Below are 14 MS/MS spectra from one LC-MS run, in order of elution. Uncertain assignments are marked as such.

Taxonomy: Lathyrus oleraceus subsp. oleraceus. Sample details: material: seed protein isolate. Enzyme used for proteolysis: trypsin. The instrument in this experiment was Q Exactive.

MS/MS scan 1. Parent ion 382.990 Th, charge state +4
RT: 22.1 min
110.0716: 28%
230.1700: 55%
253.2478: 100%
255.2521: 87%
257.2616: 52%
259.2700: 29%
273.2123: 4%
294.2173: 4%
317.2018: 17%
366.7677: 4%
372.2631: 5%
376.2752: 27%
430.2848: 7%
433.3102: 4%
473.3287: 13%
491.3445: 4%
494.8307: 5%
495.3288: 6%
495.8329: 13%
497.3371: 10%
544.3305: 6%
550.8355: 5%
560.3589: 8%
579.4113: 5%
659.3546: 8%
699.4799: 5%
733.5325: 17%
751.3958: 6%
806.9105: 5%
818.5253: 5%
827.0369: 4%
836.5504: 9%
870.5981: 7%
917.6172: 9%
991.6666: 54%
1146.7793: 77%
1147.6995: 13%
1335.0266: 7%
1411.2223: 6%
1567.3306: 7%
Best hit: [+229.1629]-SINDHK[+229.1629]K[+229.1629] (99%)
Protein's organism: Pisum sativum; Order not fixed by the main ion series: none
What each peak is: 110.0716 immonium H, 230.1700 cleaved tag, 317.2018 b1, 376.2752 y1, 430.2848 b2, 544.3305 b3, 659.3546 b4, 733.5325 y2, 870.5981 y3

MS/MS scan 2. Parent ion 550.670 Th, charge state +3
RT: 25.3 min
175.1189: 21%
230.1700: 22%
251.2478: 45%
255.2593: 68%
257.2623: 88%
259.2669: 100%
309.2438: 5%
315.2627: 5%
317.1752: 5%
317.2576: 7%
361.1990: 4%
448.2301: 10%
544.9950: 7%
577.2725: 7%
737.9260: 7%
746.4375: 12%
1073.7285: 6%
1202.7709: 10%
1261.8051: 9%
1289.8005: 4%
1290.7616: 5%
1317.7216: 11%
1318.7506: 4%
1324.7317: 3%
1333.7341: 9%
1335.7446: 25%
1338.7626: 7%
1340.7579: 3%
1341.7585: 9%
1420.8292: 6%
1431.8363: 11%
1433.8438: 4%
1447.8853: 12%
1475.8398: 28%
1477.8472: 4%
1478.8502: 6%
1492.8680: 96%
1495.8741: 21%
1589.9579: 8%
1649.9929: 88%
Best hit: [+229.1629]-K[+229.1629]K[+229.1629]EESWR (90%)
Order not fixed by the main ion series: K1-E3
What each peak is: 175.1189 y1, 230.1700 cleaved tag, 361.1990 y2, 448.2301 y3, 544.9950 p-17^3, 577.2725 y4, 1073.7285 b3, 1202.7709 b4, 1261.8051 a5, 1289.8005 b5, 1649.9929 p

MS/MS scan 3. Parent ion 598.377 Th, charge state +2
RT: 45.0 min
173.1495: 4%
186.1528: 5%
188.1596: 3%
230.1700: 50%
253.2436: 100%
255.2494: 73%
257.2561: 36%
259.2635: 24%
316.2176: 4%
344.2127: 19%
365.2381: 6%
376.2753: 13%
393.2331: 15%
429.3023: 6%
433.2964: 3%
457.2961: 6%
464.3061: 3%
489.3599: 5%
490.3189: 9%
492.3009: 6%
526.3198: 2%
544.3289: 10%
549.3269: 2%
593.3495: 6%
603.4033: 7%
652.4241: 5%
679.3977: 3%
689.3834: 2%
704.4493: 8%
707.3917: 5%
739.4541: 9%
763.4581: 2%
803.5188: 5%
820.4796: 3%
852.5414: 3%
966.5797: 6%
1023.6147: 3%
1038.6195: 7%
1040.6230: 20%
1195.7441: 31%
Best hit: [+229.1629]-YVTLGGK[+229.1629] (99%)
Protein's organism: Pisum sativum; Order not fixed by the main ion series: none
What each peak is: 230.1700 cleaved tag, 344.2127 y5-17^2, 365.2381 a1, 376.2753 y1, 393.2331 b1, 433.2964 y2, 464.3061 a2, 490.3189 y3, 492.3009 b2, 593.3495 b3, 603.4033 y4, 704.4493 y5, 763.4581 b5, 803.5188 y6, 820.4796 b6, 1195.7441 p

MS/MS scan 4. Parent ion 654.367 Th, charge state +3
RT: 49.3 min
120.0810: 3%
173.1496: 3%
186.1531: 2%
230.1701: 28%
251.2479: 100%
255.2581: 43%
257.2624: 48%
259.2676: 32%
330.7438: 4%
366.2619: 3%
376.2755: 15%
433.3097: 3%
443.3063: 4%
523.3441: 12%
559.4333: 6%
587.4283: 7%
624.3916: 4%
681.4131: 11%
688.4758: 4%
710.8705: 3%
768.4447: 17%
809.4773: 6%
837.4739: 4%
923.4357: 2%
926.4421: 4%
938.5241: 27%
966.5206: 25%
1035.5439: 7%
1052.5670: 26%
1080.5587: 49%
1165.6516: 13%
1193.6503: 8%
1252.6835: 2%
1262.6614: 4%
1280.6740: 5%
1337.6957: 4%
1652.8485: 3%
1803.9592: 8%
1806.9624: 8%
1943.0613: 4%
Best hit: [+229.1629]-K[+229.1629]TC[+45.9877]ENLSGTFK[+229.1629] (90%)
What each peak is: 120.0810 immonium F, 230.1701 cleaved tag, 376.2755 y1, 523.3441 y2, 559.4333 a1, 587.4283 b1, 624.3916 y3, 681.4131 y4, 688.4758 b2, 710.8705 b9-18^2, 768.4447 y5, 809.4773 a3, 837.4739 b3, 938.5241 a4, 966.5206 b4, 1052.5670 a5, 1080.5587 b5, 1165.6516 a6, 1193.6503 b6, 1252.6835 a7, 1262.6614 b7-18, 1280.6740 b7, 1337.6957 b8

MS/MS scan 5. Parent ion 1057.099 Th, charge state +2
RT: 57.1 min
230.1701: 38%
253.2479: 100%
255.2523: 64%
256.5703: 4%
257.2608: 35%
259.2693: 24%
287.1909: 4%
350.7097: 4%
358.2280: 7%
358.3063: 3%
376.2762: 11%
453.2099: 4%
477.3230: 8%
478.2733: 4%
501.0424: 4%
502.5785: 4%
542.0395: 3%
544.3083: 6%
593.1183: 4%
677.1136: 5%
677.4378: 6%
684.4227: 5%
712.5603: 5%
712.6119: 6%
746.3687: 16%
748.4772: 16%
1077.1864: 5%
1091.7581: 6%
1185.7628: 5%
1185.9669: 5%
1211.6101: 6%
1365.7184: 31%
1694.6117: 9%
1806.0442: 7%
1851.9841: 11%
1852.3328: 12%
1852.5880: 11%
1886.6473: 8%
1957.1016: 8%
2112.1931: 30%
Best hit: [+229.1629]-GAWSDK[+229.1629]FDASLTK[+229.1629] (99%)
Protein's organism: Pisum sativum; Order not fixed by the main ion series: S4-D5, K6-D8, S10-L11
What each peak is: 230.1701 cleaved tag, 287.1909 b1, 358.2280 b2, 376.2762 y1, 477.3230 y2, 544.3083 b3, 677.4378 y4, 684.4227 y8^2, 746.3687 b5, 748.4772 y5, 1365.7184 b8

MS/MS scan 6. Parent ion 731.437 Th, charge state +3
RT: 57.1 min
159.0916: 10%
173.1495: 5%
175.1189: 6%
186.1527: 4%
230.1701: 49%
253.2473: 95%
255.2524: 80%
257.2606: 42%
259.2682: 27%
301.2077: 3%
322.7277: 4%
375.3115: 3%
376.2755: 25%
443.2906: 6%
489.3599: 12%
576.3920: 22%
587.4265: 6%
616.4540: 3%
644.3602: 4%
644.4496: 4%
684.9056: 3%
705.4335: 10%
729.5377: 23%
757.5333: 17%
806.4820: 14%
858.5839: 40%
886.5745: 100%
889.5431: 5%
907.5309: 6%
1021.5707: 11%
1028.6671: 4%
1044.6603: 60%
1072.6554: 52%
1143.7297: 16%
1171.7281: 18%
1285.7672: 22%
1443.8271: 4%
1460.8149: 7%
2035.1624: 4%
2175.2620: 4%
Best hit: [+229.1629]-K[+229.1629]GLEWVNTTESLK[+229.1629] (99%)
Order not fixed by the main ion series: none
What each peak is: 159.0916 immonium W, 230.1701 cleaved tag, 322.7277 b2^2, 376.2755 y1, 489.3599 y2, 576.3920 y3, 587.4265 b1, 616.4540 a2, 644.4496 b2, 684.9056 b8-18^2, 705.4335 y4, 729.5377 a3, 757.5333 b3, 806.4820 y5, 858.5839 a4, 886.5745 b4, 907.5309 y6, 1021.5707 y7, 1044.6603 a5, 1072.6554 b5, 1143.7297 a6, 1171.7281 b6, 1285.7672 b7

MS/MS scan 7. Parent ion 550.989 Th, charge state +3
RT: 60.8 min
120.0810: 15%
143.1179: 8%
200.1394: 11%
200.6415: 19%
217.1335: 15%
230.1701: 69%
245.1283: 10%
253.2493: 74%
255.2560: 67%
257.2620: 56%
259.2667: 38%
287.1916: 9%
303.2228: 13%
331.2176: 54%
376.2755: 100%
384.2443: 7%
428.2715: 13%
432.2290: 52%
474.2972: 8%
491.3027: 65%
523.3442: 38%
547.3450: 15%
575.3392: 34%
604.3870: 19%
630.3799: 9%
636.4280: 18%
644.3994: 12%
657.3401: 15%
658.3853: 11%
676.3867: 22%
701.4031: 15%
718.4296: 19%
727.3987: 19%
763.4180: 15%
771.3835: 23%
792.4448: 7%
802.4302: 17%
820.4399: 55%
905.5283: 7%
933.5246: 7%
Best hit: [+229.1629]-TPFTSGLNLDK[+229.1629] (99%)
Protein's organism: Pisum sativum; Order not fixed by the main ion series: none
What each peak is: 120.0810 immonium F, 217.1335 internal PF-28, 230.1701 cleaved tag, 245.1283 internal PF, 303.2228 a1, 331.2176 b1, 376.2755 y1, 428.2715 b2, 491.3027 y2, 547.3450 a3, 575.3392 b3, 604.3870 y3, 676.3867 b4, 701.4031 y4-17, 718.4296 y4, 763.4180 b5, 792.4448 a6, 802.4302 b6-18, 820.4399 b6, 905.5283 a7, 933.5246 b7

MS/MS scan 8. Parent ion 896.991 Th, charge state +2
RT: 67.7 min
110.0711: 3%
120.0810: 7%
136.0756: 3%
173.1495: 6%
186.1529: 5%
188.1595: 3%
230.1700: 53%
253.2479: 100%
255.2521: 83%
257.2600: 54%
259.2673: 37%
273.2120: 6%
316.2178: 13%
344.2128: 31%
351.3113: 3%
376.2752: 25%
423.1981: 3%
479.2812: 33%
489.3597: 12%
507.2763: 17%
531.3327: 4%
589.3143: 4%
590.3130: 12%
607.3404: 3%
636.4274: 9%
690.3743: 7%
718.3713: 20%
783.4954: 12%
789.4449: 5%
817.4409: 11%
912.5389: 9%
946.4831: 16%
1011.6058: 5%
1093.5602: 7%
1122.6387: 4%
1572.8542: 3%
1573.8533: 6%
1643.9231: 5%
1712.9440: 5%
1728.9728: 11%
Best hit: [+229.1629]-NYM[+15.9949]QVEFFLK[+229.1629] (99%)
Order not fixed by the main ion series: M3-Q4
What each peak is: 120.0810 immonium F, 136.0756 immonium Y, 230.1700 cleaved tag, 316.2178 a1, 344.2128 b1, 376.2752 y1, 479.2812 a2, 489.3597 y2, 507.2763 b2, 590.3130 b3-64, 636.4274 y3, 718.3713 b4-64, 783.4954 y4, 817.4409 b5-64, 912.5389 y5, 946.4831 b6-64, 1011.6058 y6, 1122.6387 y7-17

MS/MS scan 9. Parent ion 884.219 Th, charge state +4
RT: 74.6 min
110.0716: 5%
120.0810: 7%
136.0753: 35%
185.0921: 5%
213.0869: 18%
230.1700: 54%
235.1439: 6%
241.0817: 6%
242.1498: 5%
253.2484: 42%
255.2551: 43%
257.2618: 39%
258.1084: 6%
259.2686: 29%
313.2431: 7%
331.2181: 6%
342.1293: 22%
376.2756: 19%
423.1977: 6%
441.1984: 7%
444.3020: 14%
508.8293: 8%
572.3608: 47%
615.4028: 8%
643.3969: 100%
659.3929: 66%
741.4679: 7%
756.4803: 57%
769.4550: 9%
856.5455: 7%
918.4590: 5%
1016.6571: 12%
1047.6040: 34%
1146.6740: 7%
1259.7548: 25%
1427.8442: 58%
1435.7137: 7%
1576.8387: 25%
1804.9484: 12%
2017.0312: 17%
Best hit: [+229.1629]-TLQALQYVQENPDEVC[+45.9877]PAGWK[+229.1629]PGEK[+229.1629] (90%)
What each peak is: 136.0753 immonium Y, 185.0921 internal PD-28, 213.0869 internal PD, 230.1700 cleaved tag, 242.1498 internal LQ, 258.1084 internal QE, 331.2181 b1, 342.1293 internal PDE, 376.2756 y1, 441.1984 internal PDEV, 444.3020 b2, 508.8293 y5^2, 572.3608 b3, 615.4028 a4, 643.3969 b4, 659.3929 y4, 756.4803 b5, 769.4550 internal PAGWK[+229.1629], 1016.6571 y5, 1047.6040 b7, 1146.6740 b8, 1259.7548 y7, 1427.8442 y9, 1576.8387 y10, 1804.9484 y12, 2017.0312 y14

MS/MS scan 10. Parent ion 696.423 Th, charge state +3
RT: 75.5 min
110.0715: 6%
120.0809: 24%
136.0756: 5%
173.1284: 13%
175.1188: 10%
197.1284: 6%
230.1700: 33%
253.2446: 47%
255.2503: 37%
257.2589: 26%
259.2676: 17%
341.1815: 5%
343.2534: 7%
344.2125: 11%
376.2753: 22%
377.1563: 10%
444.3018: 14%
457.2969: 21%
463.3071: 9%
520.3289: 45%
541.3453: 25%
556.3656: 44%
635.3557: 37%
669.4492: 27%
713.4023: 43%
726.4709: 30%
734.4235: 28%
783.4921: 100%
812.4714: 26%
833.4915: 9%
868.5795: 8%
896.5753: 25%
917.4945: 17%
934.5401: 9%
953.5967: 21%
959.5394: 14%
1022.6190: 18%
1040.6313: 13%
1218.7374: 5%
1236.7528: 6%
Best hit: [+229.1629]-NLVLGGIGSITVVDGSK[+229.1629] (99%)
Order not fixed by the main ion series: none
What each peak is: 230.1700 cleaved tag, 344.2125 b1, 376.2753 y1, 457.2969 b2, 463.3071 y2, 520.3289 y3, 556.3656 b3, 635.3557 y4, 669.4492 b4, 726.4709 b5, 734.4235 y5, 783.4921 b6, 833.4915 y6, 868.5795 a7, 896.5753 b7, 934.5401 y7, 953.5967 b8, 1022.6190 b9-18, 1040.6313 b9, 1236.7528 b11-18

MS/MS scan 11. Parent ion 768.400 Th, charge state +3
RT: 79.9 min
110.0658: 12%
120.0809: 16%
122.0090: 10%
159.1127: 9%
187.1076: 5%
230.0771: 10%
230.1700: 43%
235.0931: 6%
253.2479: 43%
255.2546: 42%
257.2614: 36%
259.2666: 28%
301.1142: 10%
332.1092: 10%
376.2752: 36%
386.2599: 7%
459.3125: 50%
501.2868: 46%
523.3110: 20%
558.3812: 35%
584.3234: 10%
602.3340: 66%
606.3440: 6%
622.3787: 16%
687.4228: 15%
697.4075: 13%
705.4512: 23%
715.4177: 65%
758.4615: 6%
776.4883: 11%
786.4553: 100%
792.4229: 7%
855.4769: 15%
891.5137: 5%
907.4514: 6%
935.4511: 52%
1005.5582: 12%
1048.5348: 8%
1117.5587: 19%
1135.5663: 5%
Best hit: [+229.1629]-GVDTIAC[+45.9877]ISVNDAFVM[+15.9949]K[+229.1629] (90%)
Protein's organism: Pisum sativum
What each peak is: 120.0809 immonium F, 159.1127 internal SV-28, 187.1076 internal SV, 230.0771 internal ND, 230.1700 cleaved tag, 301.1142 internal NDA, 376.2752 y1, 386.2599 b2, 459.3125 y2-64, 501.2868 b3, 523.3110 y2, 558.3812 y3-64, 584.3234 b4-18, 602.3340 b4, 622.3787 y3, 687.4228 a5, 697.4075 b5-18, 705.4512 y4-64, 715.4177 b5, 758.4615 a6, 776.4883 y5-64, 786.4553 b6, 891.5137 y6-64, 907.4514 a7, 935.4511 b7, 1005.5582 y7-64, 1048.5348 b8, 1117.5587 b9-18, 1135.5663 b9

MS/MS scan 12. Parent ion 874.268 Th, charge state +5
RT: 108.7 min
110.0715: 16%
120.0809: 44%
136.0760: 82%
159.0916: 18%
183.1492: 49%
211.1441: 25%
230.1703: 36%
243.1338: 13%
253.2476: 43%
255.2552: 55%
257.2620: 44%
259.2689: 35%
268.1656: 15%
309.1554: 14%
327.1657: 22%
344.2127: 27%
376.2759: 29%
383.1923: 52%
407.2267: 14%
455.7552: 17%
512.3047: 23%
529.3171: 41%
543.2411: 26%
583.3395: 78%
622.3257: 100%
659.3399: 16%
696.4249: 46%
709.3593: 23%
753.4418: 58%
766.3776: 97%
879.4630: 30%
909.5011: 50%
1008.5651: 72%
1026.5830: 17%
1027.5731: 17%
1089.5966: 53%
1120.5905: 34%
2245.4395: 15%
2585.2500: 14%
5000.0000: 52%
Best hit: [+229.1629]-NPAALGSSVYFTAPGLDYIPTQTDLTIEIPILGSPC[+45.9877]K[+229.1629] (90%)
Protein's organism: Pisum sativum
What each peak is: 120.0809 immonium F, 136.0760 immonium Y, 183.1492 internal IP-28, 211.1441 internal IP, 230.1703 cleaved tag, 243.1338 internal IE, 268.1656 internal PGL, 309.1554 internal PTQ-18, 327.1657 internal PTQ, 344.2127 b1, 376.2759 y1, 383.1923 internal PGLD, 512.3047 b3, 543.2411 internal PTQTD, 583.3395 b4, 622.3257 y3, 659.3399 internal PGLDYI, 696.4249 b5, 709.3593 y4, 753.4418 b6, 766.3776 y5, 879.4630 y6, 909.5011 b8-18, 1008.5651 b9-18, 1026.5830 b9, 1089.5966 y8

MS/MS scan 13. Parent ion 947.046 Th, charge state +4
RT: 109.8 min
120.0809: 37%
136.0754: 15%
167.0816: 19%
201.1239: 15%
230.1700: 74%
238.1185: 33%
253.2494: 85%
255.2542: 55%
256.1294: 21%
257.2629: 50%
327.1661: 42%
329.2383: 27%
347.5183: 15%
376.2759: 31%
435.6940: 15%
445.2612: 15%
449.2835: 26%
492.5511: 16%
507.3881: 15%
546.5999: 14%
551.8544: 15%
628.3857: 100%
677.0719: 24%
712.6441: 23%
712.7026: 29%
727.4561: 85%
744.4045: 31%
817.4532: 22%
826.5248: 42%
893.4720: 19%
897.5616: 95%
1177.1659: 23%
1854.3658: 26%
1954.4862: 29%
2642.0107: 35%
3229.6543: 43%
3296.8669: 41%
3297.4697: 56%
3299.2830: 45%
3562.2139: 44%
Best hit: [+229.1629]-VALDVVAPSAALPPFGAVQEMDK[+229.1629]VIGEVFK[+229.1629] (60%)
What each peak is: 120.0809 immonium F, 230.1700 cleaved tag, 238.1185 internal APS-18, 256.1294 internal APS, 327.1661 internal APSA, 329.2383 b1, 376.2759 y1, 628.3857 b4, 727.4561 b5, 826.5248 b6, 897.5616 b7

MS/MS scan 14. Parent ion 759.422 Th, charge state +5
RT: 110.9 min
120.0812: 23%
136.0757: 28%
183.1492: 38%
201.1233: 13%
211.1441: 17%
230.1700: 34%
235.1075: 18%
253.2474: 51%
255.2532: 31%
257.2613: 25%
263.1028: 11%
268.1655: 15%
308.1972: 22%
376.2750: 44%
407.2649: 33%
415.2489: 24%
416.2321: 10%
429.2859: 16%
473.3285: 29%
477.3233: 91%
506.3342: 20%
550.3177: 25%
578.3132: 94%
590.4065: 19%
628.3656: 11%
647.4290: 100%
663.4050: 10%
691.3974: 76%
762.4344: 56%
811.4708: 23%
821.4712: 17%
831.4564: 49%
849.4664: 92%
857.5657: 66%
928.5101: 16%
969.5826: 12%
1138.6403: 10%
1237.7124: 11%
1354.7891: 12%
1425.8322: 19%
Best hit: [+229.1629]-ANYLASPPLVVAYALAGTVDIDFDTEPIGITK[+229.1629] (90%)
Protein's organism: Pisum sativum; Order not fixed by the main ion series: A1-N2, P7-V11, Y13-E26, P27-I28
What each peak is: 120.0812 immonium F, 136.0757 immonium Y, 183.1492 internal PL-28, 201.1233 internal TV, 211.1441 internal PL, 230.1700 cleaved tag, 235.1075 internal AY, 263.1028 internal DF, 268.1655 internal PIG, 308.1972 internal PPL, 376.2750 y1, 407.2649 internal PPLV, 415.2489 b2, 429.2859 y6^2, 477.3233 y2, 506.3342 internal PPLVV, 550.3177 a3, 578.3132 b3, 590.4065 y3, 647.4290 y4, 663.4050 a4, 691.3974 b4, 762.4344 b5, 821.4712 a6, 831.4564 b6-18, 849.4664 b6, 857.5657 y6, 928.5101 b7-18, 969.5826 y7-17, 1138.6403 b9-18, 1237.7124 b10-18, 1354.7891 b11, 1425.8322 b12